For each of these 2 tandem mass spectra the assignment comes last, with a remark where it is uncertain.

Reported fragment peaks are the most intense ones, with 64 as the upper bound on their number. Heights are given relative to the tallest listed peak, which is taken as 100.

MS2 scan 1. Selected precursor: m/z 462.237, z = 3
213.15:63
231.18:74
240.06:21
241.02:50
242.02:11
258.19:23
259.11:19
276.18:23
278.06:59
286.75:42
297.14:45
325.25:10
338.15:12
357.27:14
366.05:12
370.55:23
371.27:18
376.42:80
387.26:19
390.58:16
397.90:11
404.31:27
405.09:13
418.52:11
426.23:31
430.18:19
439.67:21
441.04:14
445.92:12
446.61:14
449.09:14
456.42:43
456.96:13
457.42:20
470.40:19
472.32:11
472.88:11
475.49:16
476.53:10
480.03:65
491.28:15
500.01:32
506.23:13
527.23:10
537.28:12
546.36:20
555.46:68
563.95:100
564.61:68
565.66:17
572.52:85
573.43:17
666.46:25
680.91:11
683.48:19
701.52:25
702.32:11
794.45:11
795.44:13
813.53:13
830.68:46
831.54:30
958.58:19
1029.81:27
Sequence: EEPAKEEPAKEK
Match confidence: 99%
Modifications: none
Share of listed intensity explained: 43%
Cleavages seen: 9 of 11
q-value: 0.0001
Precursor neutral mass: 1383.689 Da
Annotated peaks:
231.18: a2
276.18: y2
376.42: y10 3+
404.31: y3
475.49: y4
480.03: y8 2+
491.28: b9 2+
555.46: b5 or b10 2+
563.95: y10 2+
572.52: y5
573.43: y5 iso1
701.52: y6
702.32: y6 iso1
813.53: b7
830.68: y7
831.54: y7 iso1
958.58: y8
1029.81: y9

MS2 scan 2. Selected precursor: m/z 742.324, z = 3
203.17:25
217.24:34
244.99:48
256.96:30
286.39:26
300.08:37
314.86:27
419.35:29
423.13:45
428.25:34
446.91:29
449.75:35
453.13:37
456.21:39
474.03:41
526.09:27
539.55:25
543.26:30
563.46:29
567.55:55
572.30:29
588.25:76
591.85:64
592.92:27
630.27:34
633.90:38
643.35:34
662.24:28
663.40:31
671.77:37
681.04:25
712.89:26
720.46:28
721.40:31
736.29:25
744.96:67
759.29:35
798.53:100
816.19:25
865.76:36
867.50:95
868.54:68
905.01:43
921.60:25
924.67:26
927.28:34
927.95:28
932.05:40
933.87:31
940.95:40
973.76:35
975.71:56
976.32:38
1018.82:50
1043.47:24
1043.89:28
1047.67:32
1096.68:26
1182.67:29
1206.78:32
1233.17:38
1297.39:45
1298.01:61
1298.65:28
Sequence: DETGAGGGGGGIGGPAM[Oxidation]FDADIMR
Match confidence: 70%
Competing matches: DETGAGGGGGGIGGPAMFDADIM[Oxidation]R - 15%
Precursor neutral mass: 2223.950 Da
Annotated peaks (top candidate):
244.99: b2
419.35: y3
456.21: b12-H2O 2+ or b5-H2O
474.03: b5
543.26: y9 2+
588.25: b7
591.85: y10 2+
720.46: y6
736.29: precursor-H2O 3+
759.29: b10
816.19: b11
867.50: y7
868.54: y7 iso1
1043.47: b14
1182.67: y10

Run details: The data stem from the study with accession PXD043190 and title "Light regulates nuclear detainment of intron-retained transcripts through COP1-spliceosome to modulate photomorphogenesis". Organism(s): Arabidopsis thaliana. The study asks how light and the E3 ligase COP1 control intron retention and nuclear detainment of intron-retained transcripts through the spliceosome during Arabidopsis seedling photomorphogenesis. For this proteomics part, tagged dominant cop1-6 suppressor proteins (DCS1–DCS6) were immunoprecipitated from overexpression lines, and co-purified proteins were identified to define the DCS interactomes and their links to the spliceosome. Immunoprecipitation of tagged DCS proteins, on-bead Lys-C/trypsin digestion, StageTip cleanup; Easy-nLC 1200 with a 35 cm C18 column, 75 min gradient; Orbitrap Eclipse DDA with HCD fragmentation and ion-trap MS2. Recorded for this sample: genotype: DCS4 overexpression (Flag tag); treatment: immunoprecipitation bait DCS4 (Flag tag). The protease used was trypsin. Frag. method: HCD. The fragment scans are low resolution (about ±0.5 m/z).